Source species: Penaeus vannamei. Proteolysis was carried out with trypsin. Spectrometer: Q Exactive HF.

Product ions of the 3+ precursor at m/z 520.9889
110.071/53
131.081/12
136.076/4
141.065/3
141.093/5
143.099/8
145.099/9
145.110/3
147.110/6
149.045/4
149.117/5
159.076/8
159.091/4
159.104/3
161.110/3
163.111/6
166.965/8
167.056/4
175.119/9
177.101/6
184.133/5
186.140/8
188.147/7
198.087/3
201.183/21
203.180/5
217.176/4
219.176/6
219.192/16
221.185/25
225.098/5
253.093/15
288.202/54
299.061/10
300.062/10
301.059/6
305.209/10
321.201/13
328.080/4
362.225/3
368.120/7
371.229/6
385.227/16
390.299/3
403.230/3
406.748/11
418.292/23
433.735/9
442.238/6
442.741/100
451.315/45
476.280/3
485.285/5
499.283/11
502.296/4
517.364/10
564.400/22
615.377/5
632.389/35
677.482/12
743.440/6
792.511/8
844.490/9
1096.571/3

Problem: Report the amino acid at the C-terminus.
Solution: Lysine, K.

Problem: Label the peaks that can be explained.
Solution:
451.315 y1 +K(+304.21)
564.400 y2 +I
677.482 y3 +L
792.511 y4 +D
418.292 b1 +(+304.21)-L
517.364 b2 +V
632.389 b3 +D
385.227 b4^2+ +H
442.741 b5^2+ +D
499.283 b6^2+ +L
433.735 b5-H2O^2+
390.299 a1
225.098 internal DH-CO
253.093 internal DH
368.120 internal DHD
110.071 immonium H
305.209 cleaved tag

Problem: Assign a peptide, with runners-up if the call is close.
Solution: (+304.21)-LVDHDLIK(+304.21)
ID confidence: very strong